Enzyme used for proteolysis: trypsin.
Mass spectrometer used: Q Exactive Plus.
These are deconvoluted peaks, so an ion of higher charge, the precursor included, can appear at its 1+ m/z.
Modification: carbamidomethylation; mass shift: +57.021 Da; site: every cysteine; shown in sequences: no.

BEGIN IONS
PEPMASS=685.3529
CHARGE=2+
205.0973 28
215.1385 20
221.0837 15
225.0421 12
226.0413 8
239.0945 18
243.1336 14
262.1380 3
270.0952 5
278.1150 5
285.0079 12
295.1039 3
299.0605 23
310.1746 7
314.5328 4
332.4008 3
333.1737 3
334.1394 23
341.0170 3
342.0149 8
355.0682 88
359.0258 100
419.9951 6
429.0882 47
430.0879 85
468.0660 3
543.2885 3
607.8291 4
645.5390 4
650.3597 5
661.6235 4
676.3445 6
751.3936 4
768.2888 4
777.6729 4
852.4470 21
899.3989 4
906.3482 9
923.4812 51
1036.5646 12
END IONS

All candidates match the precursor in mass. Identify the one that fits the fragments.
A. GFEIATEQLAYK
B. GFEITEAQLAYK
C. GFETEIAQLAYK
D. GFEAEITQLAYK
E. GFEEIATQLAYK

A, that is, GFEIATEQLAYK. Matching the b and y ions to the spectrum gives 7 for A, 5 for B, 4 for C, 4 for D and 4 for E.

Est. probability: 0.99
Assigned peaks:
- y2, 310.1746
- y6, 751.3936
- y7, 852.4470
- y8, 923.4812
- y9, 1036.5646
- b2, 205.0973
- b3, 334.1394
- precursor-H2O 2+, 676.3445